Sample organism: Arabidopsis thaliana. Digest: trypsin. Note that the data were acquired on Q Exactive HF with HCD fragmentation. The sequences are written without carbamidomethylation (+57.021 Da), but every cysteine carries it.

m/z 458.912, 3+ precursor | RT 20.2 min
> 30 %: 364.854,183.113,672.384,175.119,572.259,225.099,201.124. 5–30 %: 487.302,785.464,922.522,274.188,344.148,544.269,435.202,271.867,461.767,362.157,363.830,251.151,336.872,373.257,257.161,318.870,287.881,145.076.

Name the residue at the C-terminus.
R = arginine.

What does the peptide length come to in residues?
It has 12 residues.

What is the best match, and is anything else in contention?
EVSHHLGQNVVR
Match confidence: 0.99

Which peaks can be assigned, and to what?
175.119 y1, 201.124 a2, 225.099 internal-SH, 251.151 internal-HL, 257.161 y2-17, 274.188 y2, 344.148 internal-SHH-18, 362.157 internal-SHH, 373.257 y3, 435.202 b4-18, 461.767 y8^2+, 487.302 y4, 572.259 b5-18, 672.384 y6, 785.464 y7, 922.522 y8

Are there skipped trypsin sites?
None.

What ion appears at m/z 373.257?
The peak at m/z 373.257 is assigned to y3, which represents the last 3 residues (VVR), charge 1+.

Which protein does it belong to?
ATP synthase subunit beta-1, mitochondrial (At5g08670, P83483), residues 123 to 134 (other genes whose proteins hold it: 7).

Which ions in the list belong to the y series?
y1, y2, y3, y4, y6, y7 and y8.